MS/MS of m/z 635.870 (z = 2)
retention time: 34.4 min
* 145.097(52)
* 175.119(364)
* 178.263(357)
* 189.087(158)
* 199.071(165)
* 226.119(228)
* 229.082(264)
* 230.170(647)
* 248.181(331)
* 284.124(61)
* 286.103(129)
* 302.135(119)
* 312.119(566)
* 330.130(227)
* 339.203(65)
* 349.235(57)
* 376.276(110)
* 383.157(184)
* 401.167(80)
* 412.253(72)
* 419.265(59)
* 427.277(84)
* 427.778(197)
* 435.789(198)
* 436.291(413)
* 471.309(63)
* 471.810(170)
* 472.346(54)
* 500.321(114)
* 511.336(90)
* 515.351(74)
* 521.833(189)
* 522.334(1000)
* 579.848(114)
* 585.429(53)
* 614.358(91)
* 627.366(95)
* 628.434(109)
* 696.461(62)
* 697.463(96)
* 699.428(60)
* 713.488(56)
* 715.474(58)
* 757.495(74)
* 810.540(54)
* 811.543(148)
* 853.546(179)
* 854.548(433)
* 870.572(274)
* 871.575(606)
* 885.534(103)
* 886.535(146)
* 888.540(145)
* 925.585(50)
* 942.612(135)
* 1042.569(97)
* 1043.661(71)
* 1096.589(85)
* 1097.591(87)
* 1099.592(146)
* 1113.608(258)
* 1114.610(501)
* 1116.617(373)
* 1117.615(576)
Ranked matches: {"(+42.01)-ADTAPQLK(+229.16)R": "99%"}
Modified residues: acetylation on the N-terminus and a TMT 6/10/11-plex tag on K8; Molecular formula: C52[13C]4H96N15[15N]O17; Explained intensity: 31%; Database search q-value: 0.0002; Protein match: m7GpppX diphosphatase (Dcps, G3HFJ1); Protein positions: 2-10; Precursor neutral mass: 1269.725 Da
Annotation:
- y1, 175.119
- b2, 229.082
- cleaved tag, 230.170
- a3, 302.135
- b3-H2O, 312.119
- b3, 330.130
- int. PQL, 339.203
- b4-H2O, 383.157
- b4, 401.167
- y5-NH3++, 427.277
- y5++, 435.789
- y6++, 471.309
- y2-NH3, 515.351
- y7++, 521.833
- y3-NH3, 628.434
- int. PQLK(+229.16), 696.461
- y5-NH3, 853.546
- y5, 870.572

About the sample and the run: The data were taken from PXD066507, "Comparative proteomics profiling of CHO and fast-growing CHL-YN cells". Sample species: Cricetulus griseus. The sample: tmt channels: CHO-K1-IgG cells, CHL-YN-IgG cells, lung tissue (triplicates); fraction: 12. The protease here was trypsin. The mass spectrometer used was Orbitrap Fusion Lumos, with HCD as the fragmentation method.